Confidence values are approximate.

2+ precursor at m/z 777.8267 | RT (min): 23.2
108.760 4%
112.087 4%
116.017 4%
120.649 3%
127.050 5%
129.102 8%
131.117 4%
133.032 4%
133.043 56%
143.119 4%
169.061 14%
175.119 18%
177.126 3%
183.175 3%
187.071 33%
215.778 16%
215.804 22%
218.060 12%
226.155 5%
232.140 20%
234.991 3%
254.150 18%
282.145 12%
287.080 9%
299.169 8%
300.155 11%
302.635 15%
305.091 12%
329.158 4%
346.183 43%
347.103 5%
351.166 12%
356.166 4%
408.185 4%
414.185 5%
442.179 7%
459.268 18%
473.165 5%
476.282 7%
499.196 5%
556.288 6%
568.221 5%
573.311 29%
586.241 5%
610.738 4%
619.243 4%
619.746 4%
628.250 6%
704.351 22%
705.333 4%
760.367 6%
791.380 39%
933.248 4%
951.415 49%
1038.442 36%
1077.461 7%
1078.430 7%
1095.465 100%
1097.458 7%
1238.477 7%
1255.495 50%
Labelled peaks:
* 175.119 = y1
* 232.140 = y2
* 346.183 = y3
* 459.268 = y4
* 573.311 = y5
* 704.351 = y6
* 791.380 = y7
* 951.415 = y8
* 1038.442 = y9
* 1095.465 = y10
* 1255.495 = y11
* 628.250 = y11^2+
* 187.071 = b2
* 300.155 = b3
* 329.158 = y3-NH3
* 556.288 = y5-NH3
* 1077.461 = y10-H2O
* 1078.430 = y10-NH3
* 1238.477 = y11-NH3
* 619.243 = y11-H2O^2+
* 169.061 = b2-H2O
* 282.145 = b3-H2O
* 442.179 = b4-H2O
* 499.196 = b5-H2O
* 218.060 = internal C(cam)G
* 287.080 = internal C(cam)GS-H2O
* 305.091 = internal C(cam)GS
* 112.087 = Imm-R-NH3
* 133.043 = Imm-C(cam)
* 619.746 = y11-H2O^2+ 13C
Proposed peptide: EGIC(cam)GSC(cam)SMNINGR (confident, 99%)
Monoisotopic mass: 1553.6385 Da | Intensity explained: 76% | Backbone bonds with an ion: 12 of 13 | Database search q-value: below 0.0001 | Neutral mass: 1553.639 Da | Order not fixed by the main ion series: E1-G2

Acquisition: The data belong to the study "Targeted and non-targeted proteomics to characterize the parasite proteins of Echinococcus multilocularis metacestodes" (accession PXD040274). The sample derives from Echinococcus multilocularis. The sample: material: metacestode vesicle tissue; method: nanoLC C18, Q Exactive, data-dependent label-free. Digestion: trypsin. MS/MS fragmentation: HCD.